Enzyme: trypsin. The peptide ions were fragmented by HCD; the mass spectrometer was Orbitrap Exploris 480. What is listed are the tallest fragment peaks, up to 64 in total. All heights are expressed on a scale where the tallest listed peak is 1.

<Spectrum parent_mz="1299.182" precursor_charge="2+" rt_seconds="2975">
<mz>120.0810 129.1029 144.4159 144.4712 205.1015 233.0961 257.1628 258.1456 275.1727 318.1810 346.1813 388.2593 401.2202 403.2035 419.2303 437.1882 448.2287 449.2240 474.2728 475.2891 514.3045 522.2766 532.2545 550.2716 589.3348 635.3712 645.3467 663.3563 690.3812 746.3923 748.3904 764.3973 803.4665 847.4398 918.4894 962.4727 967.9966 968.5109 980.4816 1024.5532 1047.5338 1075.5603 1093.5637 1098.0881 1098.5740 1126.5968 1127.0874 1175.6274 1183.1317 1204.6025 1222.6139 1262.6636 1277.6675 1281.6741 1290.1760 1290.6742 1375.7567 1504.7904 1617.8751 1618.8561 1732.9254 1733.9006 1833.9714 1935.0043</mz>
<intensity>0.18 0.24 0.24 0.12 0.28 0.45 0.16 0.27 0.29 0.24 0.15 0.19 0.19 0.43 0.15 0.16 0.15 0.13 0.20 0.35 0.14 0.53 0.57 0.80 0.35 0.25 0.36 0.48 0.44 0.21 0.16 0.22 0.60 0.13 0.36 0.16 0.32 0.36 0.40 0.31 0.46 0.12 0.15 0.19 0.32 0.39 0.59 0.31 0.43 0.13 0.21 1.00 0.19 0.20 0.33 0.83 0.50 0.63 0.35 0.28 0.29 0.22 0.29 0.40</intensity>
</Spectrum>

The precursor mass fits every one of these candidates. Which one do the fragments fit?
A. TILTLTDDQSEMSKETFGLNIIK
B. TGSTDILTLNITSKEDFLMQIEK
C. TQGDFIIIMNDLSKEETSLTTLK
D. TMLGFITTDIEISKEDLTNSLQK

Final answer: D, TMLGFITTDIEISKEDLTNSLQK.

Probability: 99%
Marked peaks: 275.1727 [y2] | 388.2593 [y3] | 475.2891 [y4] | 589.3348 [y5] | 690.3812 [y6] | 803.4665 [y7] | 918.4894 [y8] | 1047.5338 [y9] | 1175.6274 [y10] | 1262.6636 [y11] | 1375.7567 [y12] | 1504.7904 [y13] | 1617.8751 [y14] | 1732.9254 [y15] | 1833.9714 [y16] | 1935.0043 [y17] | 967.9966 [y17++] | 1024.5532 [y18++] | 1098.0881 [y19++] | 1126.5968 [y20++] | 1183.1317 [y21++] | 233.0961 [b2] | 346.1813 [b3] | 403.2035 [b4] | 550.2716 [b5] | 663.3563 [b6] | 764.3973 [b7] | 980.4816 [b9] | 1093.5637 [b10] | 1222.6139 [b11] | 129.1029 [y1-H2O] | 257.1628 [y2-H2O] | 258.1456 [y2-NH3] | 532.2545 [b5-H2O] | 645.3467 [b6-H2O] | 746.3923 [b7-H2O] | 847.4398 [b8-H2O] | 962.4727 [b9-H2O] | 1075.5603 [b10-H2O] | 1204.6025 [b11-H2O] | 205.1015 [a2] | 318.1810 [a3] | 522.2766 [a5] | 1290.1760 [parent-H2O++] | 1290.6742 [parent-NH3++] | 419.2303 [int GFIT] | 449.2240 [int MLGF] | 120.0810 [imm. F]